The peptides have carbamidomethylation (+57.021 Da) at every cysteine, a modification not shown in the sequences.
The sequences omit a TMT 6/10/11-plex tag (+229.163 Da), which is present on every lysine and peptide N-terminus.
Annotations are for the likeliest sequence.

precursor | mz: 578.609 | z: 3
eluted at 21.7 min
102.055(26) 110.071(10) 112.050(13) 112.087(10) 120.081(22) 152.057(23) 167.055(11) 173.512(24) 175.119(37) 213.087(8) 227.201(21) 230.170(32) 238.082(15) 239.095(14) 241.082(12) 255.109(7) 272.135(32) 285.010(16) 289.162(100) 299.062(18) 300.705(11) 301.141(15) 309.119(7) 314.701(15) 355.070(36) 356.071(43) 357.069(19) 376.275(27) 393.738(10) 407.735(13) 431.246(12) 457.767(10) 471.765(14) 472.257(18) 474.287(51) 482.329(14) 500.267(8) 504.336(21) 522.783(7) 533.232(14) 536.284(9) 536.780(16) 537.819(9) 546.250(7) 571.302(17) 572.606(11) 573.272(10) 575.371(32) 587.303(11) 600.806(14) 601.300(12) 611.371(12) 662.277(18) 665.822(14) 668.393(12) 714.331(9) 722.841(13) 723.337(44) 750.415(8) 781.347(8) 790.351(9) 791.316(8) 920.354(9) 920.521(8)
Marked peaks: imm E 102.055, imm R-17 112.087, y1 175.119, intact tag 230.170, y2-17 272.135, y2 289.162, b3^2 314.701, b5^2 407.735, b6^2 472.257, b2-17 482.329, y4 533.232, b7^2 536.780, p-18^3 572.606, b8^2 601.300, b3-17 611.371, y5 662.277, b9^2 665.822, b4-17 668.393, b10-18^2 714.331, b10^2 723.337, y6 791.316, y7 920.354
Call: RLEGQ[Deamidated]EEEEDNR
Confidence: firm
Elemental formula: C66[13C]4H113N20[15N]O30; Matched intensity: 42%; Cleavages seen: 8 of 11; Species: Homo sapiens; Stretches of unproven order: R1-E3, G4-Q5

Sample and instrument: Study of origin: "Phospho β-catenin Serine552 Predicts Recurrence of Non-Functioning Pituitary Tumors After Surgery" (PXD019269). Species: Homo sapiens. Conditions of this sample: material: pituitary tumour tissue; clinical group: non-functioning pituitary tumour; extract: TiO2 phosphopeptide enrichment; tmt channels: non-invasive/non-recurrent (126), invasive (127, 129), recurrent (130); fraction: bRPLC fraction 2. The peptides come from proteins digested with trypsin. Measured on LTQ Orbitrap (HCD).